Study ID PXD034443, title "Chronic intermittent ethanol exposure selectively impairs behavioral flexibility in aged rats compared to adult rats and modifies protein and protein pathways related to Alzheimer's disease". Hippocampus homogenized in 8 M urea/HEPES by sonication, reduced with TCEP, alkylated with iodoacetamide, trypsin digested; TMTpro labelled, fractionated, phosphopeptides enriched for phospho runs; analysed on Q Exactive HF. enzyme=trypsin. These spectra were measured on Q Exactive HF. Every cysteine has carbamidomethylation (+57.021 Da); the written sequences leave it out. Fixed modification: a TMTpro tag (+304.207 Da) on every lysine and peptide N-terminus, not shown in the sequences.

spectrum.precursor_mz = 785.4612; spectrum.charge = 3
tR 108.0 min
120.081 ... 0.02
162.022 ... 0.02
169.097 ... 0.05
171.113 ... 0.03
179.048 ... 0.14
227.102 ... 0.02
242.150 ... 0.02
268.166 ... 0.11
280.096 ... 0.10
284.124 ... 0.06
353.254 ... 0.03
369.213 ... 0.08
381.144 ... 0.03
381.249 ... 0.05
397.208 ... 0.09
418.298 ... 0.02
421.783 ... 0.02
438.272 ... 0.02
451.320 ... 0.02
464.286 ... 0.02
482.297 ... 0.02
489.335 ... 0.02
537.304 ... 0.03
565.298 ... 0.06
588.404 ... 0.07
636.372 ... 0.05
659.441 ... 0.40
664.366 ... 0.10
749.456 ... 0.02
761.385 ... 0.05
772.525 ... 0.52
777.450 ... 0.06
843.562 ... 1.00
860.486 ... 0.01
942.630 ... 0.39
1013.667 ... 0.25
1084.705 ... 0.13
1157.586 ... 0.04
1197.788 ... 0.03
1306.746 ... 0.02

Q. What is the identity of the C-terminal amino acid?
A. Cysteine, i.e. C.

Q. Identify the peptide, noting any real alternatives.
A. IAVALAVAAIPEGLPAVITTC 99%

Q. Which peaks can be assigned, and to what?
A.
169.097 → internal PA
171.113 → internal AV
179.048 → y1
227.102 → internal PE
242.150 → internal AVA
268.166 → internal GLP
280.096 → y2
284.124 → internal PEG
381.144 → y3
381.249 → internal LPAV
397.208 → internal IPEG
418.298 → b1
482.297 → internal PAVIT
489.335 → b2
565.298 → internal PEGLPA
588.404 → b3
659.441 → b4
761.385 → y7
772.525 → b5
843.562 → b6
942.630 → b7
1013.667 → b8
1084.705 → b9
1157.586 → y11
1197.788 → b10

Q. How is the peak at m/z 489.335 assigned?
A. m/z 489.335 = b2; the first 2 residues (IA), charge 1+.

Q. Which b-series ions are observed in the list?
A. b1, b2, b3, b4, b5, b6, b7, b8, b9 and b10.